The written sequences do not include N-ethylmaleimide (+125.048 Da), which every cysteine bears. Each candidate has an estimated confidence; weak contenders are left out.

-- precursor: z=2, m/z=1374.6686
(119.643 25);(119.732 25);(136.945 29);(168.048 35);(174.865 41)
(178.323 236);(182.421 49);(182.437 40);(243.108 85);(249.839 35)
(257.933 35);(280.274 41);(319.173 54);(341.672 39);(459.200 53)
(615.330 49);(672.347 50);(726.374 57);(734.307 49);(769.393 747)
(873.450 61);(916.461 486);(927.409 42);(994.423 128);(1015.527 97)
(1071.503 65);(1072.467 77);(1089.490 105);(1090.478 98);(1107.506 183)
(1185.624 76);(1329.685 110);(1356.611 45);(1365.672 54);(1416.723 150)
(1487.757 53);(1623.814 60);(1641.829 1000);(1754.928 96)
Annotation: 319.173 = y3, 615.330 = y6, 672.347 = y7, 769.393 = y8, 916.461 = y9, 1015.527 = y10, 1185.624 = y12, 1329.685 = y14, 1416.723 = y15, 1487.757 = y16, 1641.829 = y18, 1754.928 = y19, 243.108 = b2, 994.423 = b10, 1107.506 = b11, 1623.814 = y18-H2O, 459.200 = b4-H2O, 734.307 = b7-H2O, 1089.490 = b11-H2O, 1090.478 = b11-NH3, 1365.672 = precursor-H2O^2
Likeliest peptide: NQSFSSTNGALPGASGSGLVFPGPAQGSR (0.90)
Modifications: none
Elemental formula: C117H182N36O41
Monoisotopic mass: 2747.3263 Da
Error: -1.3 ppm
Source protein: BY PROTMAP: gi|472582002|gb|EMS19710.1| Rho GTPase-activating protein [Rhodosporidium toruloides NP11] gi|647395051|emb|CDR36287.1| RHTO0S01e18338g1_1 [Rhodosporidium toruloides] (FGENESH: predicted gene_1.828, A0A0K3C8L7)
Location: 53-81
Protein's organism: Rhodotorula toruloides

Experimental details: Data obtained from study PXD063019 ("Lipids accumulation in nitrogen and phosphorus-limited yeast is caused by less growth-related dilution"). Organisms in this study: Yarrowia lipolytica and Rhodotorula toruloides. The sample: strain: IFO0880; material: cells; method: label-free data-dependent acquisition, Orbitrap Fusion Lumos. Digestion: trypsin. Fragmented by HCD.